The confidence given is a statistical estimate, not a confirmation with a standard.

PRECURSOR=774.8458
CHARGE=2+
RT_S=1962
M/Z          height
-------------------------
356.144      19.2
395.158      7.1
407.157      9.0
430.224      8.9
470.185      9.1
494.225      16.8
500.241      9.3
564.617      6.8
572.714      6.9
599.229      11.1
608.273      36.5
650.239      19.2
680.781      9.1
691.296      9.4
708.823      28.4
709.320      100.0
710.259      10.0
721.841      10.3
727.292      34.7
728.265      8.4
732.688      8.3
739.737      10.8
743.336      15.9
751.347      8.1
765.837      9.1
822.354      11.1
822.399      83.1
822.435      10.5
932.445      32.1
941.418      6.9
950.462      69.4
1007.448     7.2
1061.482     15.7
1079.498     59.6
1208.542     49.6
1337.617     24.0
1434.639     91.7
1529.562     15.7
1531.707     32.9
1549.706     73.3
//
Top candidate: GGPEEEQITNTMDK [very high]
Chemical formula: C62H101N17O27S | Monoisotopic mass: 1547.6774 Da | Matched intensity: 70% | Bonds covered: 8 of 13 | Protein match: Transaldolase (TALDO1, A0A674B0V0) | Observed mass: 1547.677 Da
Matched peaks: 356.144 -> internal PEE, 470.185 -> b5, 494.225 -> y4, 599.229 -> b6, 608.273 -> y5, 691.296 -> y6-H2O, 708.823 -> y12-H2O^2, 709.320 -> y6, 710.259 -> b7-NH3, 727.292 -> b7, 765.837 -> prec-H2O^2, 822.354 -> b8-H2O, 822.399 -> y7, 932.445 -> y8-H2O, 941.418 -> b9, 950.462 -> y8, 1061.482 -> y9-H2O, 1079.498 -> y9, 1208.542 -> y10, 1434.639 -> y12

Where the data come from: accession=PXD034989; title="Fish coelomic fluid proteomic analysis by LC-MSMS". Proteolysis was carried out with trypsin. Data were collected on timsTOF Pro.